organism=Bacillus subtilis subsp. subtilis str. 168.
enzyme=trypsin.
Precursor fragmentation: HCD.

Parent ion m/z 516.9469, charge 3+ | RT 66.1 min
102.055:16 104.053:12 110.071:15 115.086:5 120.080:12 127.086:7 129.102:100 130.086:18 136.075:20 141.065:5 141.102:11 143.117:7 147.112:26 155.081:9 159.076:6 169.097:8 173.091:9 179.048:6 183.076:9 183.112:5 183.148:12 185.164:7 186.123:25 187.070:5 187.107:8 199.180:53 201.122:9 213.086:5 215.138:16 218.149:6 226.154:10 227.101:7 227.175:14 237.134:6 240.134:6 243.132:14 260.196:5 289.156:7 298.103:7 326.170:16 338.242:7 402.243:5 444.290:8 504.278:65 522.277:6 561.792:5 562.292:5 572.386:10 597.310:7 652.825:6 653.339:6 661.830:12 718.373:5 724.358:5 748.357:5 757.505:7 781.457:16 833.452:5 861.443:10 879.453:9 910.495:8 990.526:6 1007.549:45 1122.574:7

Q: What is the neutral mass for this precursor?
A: From (m/z − 1.00728) × 3 we get 1547.819 Da.

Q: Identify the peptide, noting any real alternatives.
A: LLEADPEYRTTLK (prob. 0.99)

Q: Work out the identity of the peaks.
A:
y1-H2O	129.102
y8++	504.278
a2	199.180
y8	1007.549
y1	147.112
immonium Y	136.075
y1-NH3	130.086
y6	781.457
immonium E	102.055
b2	227.175
y11++	661.830
y7	910.495
y10++	597.310
y9	1122.574
y11-H2O++	652.825
y8-NH3	990.526
y9++ isotope	562.292
y12++	718.373
int(PEYRTT)	748.357
y2	260.196
y9++	561.792

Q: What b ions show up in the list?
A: b2.

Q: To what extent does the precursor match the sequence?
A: Theoretical m/z 516.9471; mass error -0.4 ppm.